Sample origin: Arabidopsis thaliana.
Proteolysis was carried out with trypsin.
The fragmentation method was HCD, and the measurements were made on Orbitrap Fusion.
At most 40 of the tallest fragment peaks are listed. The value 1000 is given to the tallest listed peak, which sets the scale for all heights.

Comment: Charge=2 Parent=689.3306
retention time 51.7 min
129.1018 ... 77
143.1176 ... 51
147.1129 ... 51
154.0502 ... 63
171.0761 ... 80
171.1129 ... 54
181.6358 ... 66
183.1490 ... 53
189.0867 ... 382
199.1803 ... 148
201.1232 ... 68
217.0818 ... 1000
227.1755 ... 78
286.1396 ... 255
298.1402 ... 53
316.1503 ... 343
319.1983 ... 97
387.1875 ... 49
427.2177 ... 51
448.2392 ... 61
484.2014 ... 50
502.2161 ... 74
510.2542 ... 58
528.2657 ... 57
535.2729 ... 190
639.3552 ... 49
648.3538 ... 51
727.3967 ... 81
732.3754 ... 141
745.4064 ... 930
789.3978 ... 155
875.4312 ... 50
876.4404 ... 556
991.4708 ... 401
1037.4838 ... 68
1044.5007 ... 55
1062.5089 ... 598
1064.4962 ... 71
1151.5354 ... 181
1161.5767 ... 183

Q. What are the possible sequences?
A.
- SEVADMPLSETAK - 0.99

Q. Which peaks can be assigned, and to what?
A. {"129.1018": "y1-H2O", "143.1176": "int(VA-CO)", "147.1129": "y1", "171.1129": "int(VA)", "189.0867": "a2", "201.1232": "y2-NH3", "217.0818": "b2", "286.1396": "int(VAD)", "298.1402": "b3-H2O", "316.1503": "b3", "319.1983": "y3", "387.1875": "b4", "427.2177": "int(PLSE)", "448.2392": "y4", "484.2014": "b5-H2O", "502.2161": "b5", "528.2657": "int(PLSET)", "535.2729": "y5", "648.3538": "y6", "727.3967": "y7-H2O", "745.4064": "y7", "876.4404": "y8", "991.4708": "y9", "1044.5007": "y10-H2O", "1062.5089": "y10", "1161.5767": "y11"}

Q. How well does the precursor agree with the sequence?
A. Using the theoretical m/z of 689.3319, one obtains an error of -2.0 ppm.

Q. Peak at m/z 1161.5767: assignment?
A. It is y11 at m/z 1161.5767: the last 11 residues (VADMPLSETAK), charge 1+.

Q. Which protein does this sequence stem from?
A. Protein transport protein SEC16B homolog (SEC16B, Q9FGK8), residues 119 to 131; it is shared, with other genes numbering 5.

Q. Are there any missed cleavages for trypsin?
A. Zero.